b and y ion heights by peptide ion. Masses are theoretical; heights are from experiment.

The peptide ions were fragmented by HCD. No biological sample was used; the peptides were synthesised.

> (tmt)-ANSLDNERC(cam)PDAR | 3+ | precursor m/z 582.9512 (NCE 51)
[175.119,45] (y1)
[246.156,100] (y2)
[301.207,16] (b1)
[361.183,3] (y3)
[415.250,24] (b2)
[458.236,6] (y4)
[502.282,25] (b3)
[615.366,3] (b4)
[618.266,5] (y5)
[730.393,10] (b5)
[844.436,2] (b6)
[973.479,1] (b7)

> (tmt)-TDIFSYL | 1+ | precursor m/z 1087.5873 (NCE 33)
[295.165,2] (y2)
[331.218,10] (b1)
[446.245,100] (b2)
[559.329,45] (b3)
[706.397,39] (b4)
[793.429,32] (b5)
[956.493,13] (b6)

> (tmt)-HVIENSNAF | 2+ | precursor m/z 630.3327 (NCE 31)
[166.086,31] (y1)
[237.123,18] (y2)
[354.716,41] (b4++)
[367.229,36] (b1)
[411.737,62] (b5++)
[455.253,45] (b6++)
[466.298,90] (b2)
[512.275,27] (b7++)
[547.793,67] (b8++)
[579.382,100] (b3)
[708.424,88] (b4)
[822.467,53] (b5)
[909.499,36] (b6)
[1023.542,38] (b7)
[1094.579,10] (b8)